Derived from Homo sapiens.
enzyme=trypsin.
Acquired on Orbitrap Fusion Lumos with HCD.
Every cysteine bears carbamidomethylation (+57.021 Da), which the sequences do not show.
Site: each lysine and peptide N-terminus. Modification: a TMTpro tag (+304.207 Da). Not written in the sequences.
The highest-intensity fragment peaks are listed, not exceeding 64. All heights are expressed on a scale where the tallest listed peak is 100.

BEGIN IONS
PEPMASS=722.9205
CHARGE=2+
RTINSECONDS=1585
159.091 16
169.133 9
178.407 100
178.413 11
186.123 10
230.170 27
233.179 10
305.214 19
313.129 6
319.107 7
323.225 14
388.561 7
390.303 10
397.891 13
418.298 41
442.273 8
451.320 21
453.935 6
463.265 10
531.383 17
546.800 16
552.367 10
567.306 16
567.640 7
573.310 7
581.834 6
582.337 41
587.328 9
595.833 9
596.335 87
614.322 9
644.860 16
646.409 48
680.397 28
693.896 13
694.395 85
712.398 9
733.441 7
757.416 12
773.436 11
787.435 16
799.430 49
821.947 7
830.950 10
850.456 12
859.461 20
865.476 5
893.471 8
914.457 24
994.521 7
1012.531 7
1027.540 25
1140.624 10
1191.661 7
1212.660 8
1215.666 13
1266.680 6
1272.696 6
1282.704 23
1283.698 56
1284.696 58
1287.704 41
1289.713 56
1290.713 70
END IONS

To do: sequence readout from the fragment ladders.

A precursor at m/z 722.9205 with charge 2+ means a neutral mass of 1443.826 Da.

For the y series, read from the C-terminus and start from water plus a proton (19.018):
y1 451.320: +432.302 = K(+304.21)
y2 552.367: +101.047 = T
y3 712.398: +160.031 = C(+57.02)
y4 799.430: +87.032 = S
y5 914.457: +115.027 = D
y6 1027.540: +113.083 = L/I
MH+ exceeds the last y ion by 417.29, corresponding to L/I with the terminal +304.21

b series, N-terminal end first, starting from the mass of a proton (1.007):
b1 418.298: +417.291 = L/I with the terminal +304.21
b2 531.383: +113.085 = L/I
b3 646.409: +115.026 = D
b4 733.441: +87.032 = S
b5 893.471: +160.030 = C(+57.02)
b6 994.521: +101.050 = T
From the last b ion to the whole peptide (MH+ - H2O): 432.30 = K(+304.21)

The assignment is LLDSCTK, and calculation gives its mass as 1443.825 Da. The steps do not tell L from I, so the letters chosen there are not shown by the ladders.

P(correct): 0.99
Ion assignments:
305.214 → cleaved tag
390.303 → a1
418.298 → b1
451.320 → y1
531.383 → b2
552.367 → y2
646.409 → b3
712.398 → y3
733.441 → b4
799.430 → y4
865.476 → a5
893.471 → b5
914.457 → y5
994.521 → b6
1027.540 → y6